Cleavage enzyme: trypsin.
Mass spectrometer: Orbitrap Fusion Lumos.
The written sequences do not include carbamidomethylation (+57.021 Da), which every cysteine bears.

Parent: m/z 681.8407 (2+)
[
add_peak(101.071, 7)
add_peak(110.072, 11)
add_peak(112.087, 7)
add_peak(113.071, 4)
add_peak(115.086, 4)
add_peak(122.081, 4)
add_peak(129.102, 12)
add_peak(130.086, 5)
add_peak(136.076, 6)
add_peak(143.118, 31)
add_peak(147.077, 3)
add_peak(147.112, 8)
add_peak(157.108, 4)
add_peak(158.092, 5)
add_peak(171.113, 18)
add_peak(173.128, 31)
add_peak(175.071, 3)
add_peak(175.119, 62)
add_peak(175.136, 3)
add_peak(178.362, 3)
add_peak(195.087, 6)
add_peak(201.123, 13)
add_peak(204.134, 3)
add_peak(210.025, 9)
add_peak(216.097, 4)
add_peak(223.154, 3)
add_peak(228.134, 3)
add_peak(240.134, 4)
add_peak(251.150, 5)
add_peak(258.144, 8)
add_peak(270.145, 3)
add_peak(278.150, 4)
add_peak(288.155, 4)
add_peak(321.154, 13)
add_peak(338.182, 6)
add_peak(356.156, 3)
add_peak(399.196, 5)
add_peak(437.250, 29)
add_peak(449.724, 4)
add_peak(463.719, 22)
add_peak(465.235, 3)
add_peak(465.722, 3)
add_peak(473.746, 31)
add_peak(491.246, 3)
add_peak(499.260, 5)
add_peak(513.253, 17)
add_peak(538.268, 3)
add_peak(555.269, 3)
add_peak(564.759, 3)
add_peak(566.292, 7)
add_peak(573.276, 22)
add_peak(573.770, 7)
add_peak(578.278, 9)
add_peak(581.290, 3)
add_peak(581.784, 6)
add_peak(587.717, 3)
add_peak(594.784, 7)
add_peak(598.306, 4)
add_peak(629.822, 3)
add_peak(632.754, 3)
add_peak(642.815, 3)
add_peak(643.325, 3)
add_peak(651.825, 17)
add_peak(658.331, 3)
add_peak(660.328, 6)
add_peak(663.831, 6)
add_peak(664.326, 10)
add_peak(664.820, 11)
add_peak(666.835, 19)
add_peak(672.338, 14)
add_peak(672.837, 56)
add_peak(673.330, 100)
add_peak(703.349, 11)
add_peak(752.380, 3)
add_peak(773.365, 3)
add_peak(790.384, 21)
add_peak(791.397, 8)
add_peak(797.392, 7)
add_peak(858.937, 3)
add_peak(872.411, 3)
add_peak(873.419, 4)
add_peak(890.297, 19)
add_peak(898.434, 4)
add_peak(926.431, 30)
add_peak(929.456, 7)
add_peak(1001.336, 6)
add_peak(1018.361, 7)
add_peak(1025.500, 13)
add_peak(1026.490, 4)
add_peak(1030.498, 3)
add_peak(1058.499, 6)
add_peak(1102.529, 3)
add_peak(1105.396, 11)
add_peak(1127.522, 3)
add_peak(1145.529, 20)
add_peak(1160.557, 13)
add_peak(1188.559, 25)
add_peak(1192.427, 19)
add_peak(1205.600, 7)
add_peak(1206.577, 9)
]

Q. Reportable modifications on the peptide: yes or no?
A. No, none.

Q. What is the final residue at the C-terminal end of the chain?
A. Arginine (R).

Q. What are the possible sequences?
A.
#1 SLSERSHEVYR | secure, 99%

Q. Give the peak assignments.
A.
m/z 110.072: immonium H
m/z 112.087: immonium R-NH3
m/z 136.076: immonium Y
m/z 157.108: y1-H2O
m/z 158.092: y1-NH3
m/z 173.128: a2
m/z 175.119: y1
m/z 201.123: b2
m/z 270.145: b3-H2O
m/z 278.150: b5-H2O²⁺
m/z 288.155: b3
m/z 321.154: y2-NH3
m/z 338.182: y2
m/z 399.196: b7²⁺
m/z 437.250: y3
m/z 463.719: b8²⁺
m/z 465.235: y7-NH3²⁺
m/z 473.746: y7²⁺
m/z 513.253: b9²⁺
m/z 538.268: y8²⁺
m/z 566.292: y4
m/z 581.784: y9²⁺
m/z 594.784: b10²⁺
m/z 660.328: b6
m/z 672.837: parent-H2O²⁺
m/z 673.330: parent-NH3²⁺
m/z 703.349: y5
m/z 790.384: y6
m/z 797.392: b7
m/z 898.434: a8
m/z 926.431: b8
m/z 929.456: y7-NH3
m/z 1025.500: b9
m/z 1058.499: y8-NH3
m/z 1145.529: y9-NH3
m/z 1188.559: b10

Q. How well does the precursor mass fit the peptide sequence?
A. The theoretical value, m/z 681.8417, yields a relative error of -1.4 ppm.

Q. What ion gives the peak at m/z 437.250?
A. That's y3 at m/z 437.250, in other words the last 3 residues (VYR), charge 1+.